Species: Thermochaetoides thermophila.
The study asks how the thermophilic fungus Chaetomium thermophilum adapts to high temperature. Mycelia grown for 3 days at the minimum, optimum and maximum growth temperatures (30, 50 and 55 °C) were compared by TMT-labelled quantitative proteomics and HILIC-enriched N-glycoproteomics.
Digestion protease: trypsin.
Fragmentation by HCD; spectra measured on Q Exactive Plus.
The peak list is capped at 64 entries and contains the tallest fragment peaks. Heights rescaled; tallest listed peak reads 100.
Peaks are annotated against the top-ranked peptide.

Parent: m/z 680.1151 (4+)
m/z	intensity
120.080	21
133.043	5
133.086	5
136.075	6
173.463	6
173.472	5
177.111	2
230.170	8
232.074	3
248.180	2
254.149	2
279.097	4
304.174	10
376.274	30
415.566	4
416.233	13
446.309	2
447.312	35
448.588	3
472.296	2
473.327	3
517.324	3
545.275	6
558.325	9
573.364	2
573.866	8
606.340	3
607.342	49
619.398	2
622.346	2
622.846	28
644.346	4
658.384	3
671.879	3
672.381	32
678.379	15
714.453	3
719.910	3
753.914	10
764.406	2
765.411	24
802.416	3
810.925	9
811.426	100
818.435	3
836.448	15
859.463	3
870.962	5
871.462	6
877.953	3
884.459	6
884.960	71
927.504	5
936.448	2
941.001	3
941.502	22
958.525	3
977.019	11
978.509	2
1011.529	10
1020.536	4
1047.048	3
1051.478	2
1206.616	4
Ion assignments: 376.274 y1 +K[TMT6plex] | 447.312 y2 +A | 607.342 y3 +C[Carbamidomethyl] | 304.174 y3(2+) | 678.379 y4 +A | 765.411 y5 +S | 836.448 y6 +A | 416.233 b2 +[TMT6plex]-AN[Deamidated] | 545.275 b3 +E | 644.346 b4 +V | 558.325 b6(2+) +NK[TMT6plex] | 622.846 b7(2+) +E | 672.381 b8(2+) +V | 753.914 b9(2+) +Y | 811.426 b10(2+) +D | 884.960 b11(2+) +F | 941.502 b12(2+) +L | 977.019 b13(2+) +A | 1020.536 b14(2+) +S | 818.435 y6-H2O | 802.416 b10-H2O(2+) | 1011.529 b14-H2O(2+) | 1047.048 b15-H2O(2+) | 232.074 internal-AC[Carbamidomethyl] | 279.097 internal-YD | 120.080 immonium F | 133.043 immonium C(cam) | 136.075 immonium Y | 230.170 intact tag
Assignment: [TMT6plex]-AN[Deamidated]EVNK[TMT6plex]EVYDFLASAC[Carbamidomethyl]AK[TMT6plex] (0.98)
PTMs: a TMT 6/10/11-plex tag on the N-terminus, deamidation on N2, a TMT 6/10/11-plex tag on K6, carbamidomethylation on C16 and a TMT 6/10/11-plex tag on K18; Formula: C112[13C]12H196N25[15N]3O37S; Calculated mass: 2716.4351 Da; Explained intensity: 82%; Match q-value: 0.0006; Protein match: Aconitate hydratase, mitochondrial (CTHT_0048840, G0SB45); Residues: 149-166; Precursor neutral mass: 2716.431 Da; Residues whose order the peaks leave open: A1-N2, N5-K6